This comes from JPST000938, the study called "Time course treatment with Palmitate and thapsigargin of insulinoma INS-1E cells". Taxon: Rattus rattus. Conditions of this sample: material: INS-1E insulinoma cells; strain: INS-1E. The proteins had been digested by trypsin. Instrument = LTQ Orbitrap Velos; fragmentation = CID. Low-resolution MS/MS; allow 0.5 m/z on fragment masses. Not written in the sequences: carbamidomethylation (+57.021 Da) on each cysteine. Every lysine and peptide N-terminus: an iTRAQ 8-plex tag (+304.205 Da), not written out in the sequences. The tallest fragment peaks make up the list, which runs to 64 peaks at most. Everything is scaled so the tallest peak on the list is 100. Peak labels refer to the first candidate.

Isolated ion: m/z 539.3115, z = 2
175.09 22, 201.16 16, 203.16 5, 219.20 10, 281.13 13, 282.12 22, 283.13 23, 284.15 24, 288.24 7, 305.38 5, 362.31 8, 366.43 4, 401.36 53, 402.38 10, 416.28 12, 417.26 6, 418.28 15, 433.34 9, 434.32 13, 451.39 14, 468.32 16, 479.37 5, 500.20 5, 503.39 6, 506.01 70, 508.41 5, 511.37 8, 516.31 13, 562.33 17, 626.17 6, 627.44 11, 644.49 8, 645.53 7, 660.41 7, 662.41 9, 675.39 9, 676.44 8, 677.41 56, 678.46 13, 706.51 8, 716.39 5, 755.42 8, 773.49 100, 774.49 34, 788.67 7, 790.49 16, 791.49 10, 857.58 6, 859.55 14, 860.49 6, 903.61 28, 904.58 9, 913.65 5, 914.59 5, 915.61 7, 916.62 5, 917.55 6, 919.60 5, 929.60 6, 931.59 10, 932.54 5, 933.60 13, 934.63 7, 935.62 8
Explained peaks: y1 at 175.09, y2 at 288.24, y3 at 401.36, y4 at 516.31, y6 at 716.39, b1 at 362.31, b2 at 433.34, b3 at 562.33, b4 at 677.41, b5 at 790.49, b6 at 903.61, y5-H2O at 627.44, y3+i at 402.38, b4+i at 678.46, b5+i at 791.49, b6+i at 904.58
Hits:
1. GAEDLLR | 99%
PTMs: only the fixed ones
Precursor error: -4.5 ppm
Matched intensity: 32%
Bond coverage: 6 of 6
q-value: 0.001
From protein: Sorting nexin-15 (Snx15, Q4V896)
Residues: 100-106
Precursor neutral mass: 1076.608 Da
Residues the ladder does not order: none